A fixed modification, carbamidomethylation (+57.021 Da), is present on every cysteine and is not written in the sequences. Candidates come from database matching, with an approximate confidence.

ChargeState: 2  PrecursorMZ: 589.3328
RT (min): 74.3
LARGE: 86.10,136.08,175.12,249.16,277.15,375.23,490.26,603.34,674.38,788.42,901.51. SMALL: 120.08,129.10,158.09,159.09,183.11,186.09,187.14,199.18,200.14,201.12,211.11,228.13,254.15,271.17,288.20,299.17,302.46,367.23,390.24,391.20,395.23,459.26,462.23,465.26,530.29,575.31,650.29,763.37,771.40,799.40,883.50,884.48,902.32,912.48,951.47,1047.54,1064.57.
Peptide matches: {"LYLNALDSLR": "99%"}
PTMs: none; Chemical formula: C53H88N14O16; Monoisotopic mass: 1176.6503 Da; Error: +0.7 ppm; Explained intensity: 93%; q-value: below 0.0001; Protein: 26S proteasome non-ATPase regulatory subunit 2 (100121377, A0A7M7GEY0); Residues: 52-61; Residues whose order the peaks leave open: none
Fragment assignments: 86.10 = imm L/I | 136.08 = imm Y | 158.09 = y1-NH3 | 175.12 = y1 | 183.11 = internal SL-H2O | 186.09 = internal NA | 200.14 = internal LN-CO | 201.12 = internal SL | 228.13 = internal LN | 249.16 = a2 | 271.17 = y2-NH3 | 277.15 = b2 | 288.20 = y2 | 299.17 = internal LNA | 375.23 = y3 | 390.24 = b3 | 391.20 = internal YLN | 462.23 = internal YLNA | 490.26 = y4 | 575.31 = b5 | 603.34 = y5 | 674.38 = y6 | 771.40 = y7-NH3 | 788.42 = y7 | 883.50 = y8-H2O | 884.48 = y8-NH3 | 901.51 = y8 | 1047.54 = y9-NH3 | 1064.57 = y9

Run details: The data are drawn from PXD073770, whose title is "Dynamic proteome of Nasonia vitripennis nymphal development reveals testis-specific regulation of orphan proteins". Taxon: Nasonia vitripennis. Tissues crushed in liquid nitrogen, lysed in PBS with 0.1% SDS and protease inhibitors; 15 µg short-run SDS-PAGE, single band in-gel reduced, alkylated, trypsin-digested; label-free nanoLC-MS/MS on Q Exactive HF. The proteins were cleaved with trypsin. Acquisition instrument: Q Exactive HF.